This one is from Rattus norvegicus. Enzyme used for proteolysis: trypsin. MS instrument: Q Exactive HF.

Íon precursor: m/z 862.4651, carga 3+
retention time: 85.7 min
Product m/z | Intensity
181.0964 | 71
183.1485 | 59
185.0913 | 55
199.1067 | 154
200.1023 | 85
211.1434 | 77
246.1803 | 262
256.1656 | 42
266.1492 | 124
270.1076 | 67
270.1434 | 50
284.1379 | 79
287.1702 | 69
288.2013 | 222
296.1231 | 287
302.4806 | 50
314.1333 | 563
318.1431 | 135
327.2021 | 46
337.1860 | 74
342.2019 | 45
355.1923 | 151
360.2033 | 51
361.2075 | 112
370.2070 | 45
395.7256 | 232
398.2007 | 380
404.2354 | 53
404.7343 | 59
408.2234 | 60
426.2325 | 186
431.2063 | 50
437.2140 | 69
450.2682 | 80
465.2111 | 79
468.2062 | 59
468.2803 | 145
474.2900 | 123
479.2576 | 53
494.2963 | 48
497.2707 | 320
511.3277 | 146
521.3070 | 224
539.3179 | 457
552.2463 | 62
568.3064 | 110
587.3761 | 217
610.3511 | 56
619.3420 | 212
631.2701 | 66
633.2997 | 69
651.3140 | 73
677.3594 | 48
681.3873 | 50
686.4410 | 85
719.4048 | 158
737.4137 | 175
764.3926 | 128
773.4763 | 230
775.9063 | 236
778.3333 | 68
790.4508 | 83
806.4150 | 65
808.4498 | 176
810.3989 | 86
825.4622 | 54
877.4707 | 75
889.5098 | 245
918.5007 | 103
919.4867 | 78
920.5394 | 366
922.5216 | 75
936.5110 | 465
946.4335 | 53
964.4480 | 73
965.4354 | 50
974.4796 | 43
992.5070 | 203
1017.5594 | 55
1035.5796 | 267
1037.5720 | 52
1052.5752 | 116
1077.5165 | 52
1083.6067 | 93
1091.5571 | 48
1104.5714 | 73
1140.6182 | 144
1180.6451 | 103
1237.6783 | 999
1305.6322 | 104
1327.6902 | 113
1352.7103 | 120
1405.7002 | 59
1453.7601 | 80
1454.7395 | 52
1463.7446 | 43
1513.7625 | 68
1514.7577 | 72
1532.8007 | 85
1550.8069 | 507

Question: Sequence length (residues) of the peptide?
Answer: Number of residues: 25.

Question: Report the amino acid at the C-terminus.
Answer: That is lysine (K).

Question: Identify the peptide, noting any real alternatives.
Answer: APSVALPTAQVPTDPGYFSVLLDVK [99%]

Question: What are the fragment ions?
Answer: 181.10 is PT-18 internal, 183.15 is LP-28 internal, 185.09 is PS internal, 199.11 is PT internal, 200.10 is AQ internal, 211.14 is LP internal, 246.18 is y(2), 270.11 is DPG internal, 270.14 is PTA internal, 296.12 is PTD-18 internal, 314.13 is PTD internal, 318.14 is PGY internal, 327.20 is a(4), 337.19 is b(4)-18, 342.20 is LLD internal, 355.19 is b(4), 361.21 is y(3), 398.20 is PTAQ internal, 408.22 is b(5)-18, 426.23 is b(5), 465.21 is PGYF internal, 468.21 is PTDPG internal, 468.28 is PSVAL internal, 474.29 is y(4), 497.27 is PTAQV internal, 521.31 is b(6)-18, 539.32 is b(6), 552.25 is PGYFS internal, 587.38 is y(5), 619.34 is y(11)^2, 631.27 is PTDPGY internal, 651.31 is PGYFSV internal, 686.44 is y(6), 719.40 is b(8)-18, 737.41 is b(8), 773.48 is y(7), 775.91 is y(14)^2, 790.45 is b(9)-18, 808.45 is b(9), 918.50 is b(10)-18, 919.49 is b(10)-17, 920.54 is y(8), 936.51 is b(10), 1017.56 is b(11)-18, 1035.58 is b(11), 1083.61 is y(9), 1140.62 is y(10), 1237.68 is y(11), 1352.71 is y(12), 1453.76 is y(13), 1532.80 is y(14)-18, 1550.81 is y(14)

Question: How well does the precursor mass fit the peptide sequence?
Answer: From the calculated m/z, 862.4669, an error of -2.1 ppm follows.

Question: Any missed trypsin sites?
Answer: No.

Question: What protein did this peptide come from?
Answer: Heat shock protein beta-6 (Hspb6, P97541), residues 57 to 81.

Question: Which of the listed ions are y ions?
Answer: y2, y3, y4, y5, y6, y7, y8, y9, y10, y11, y12, y13 and y14.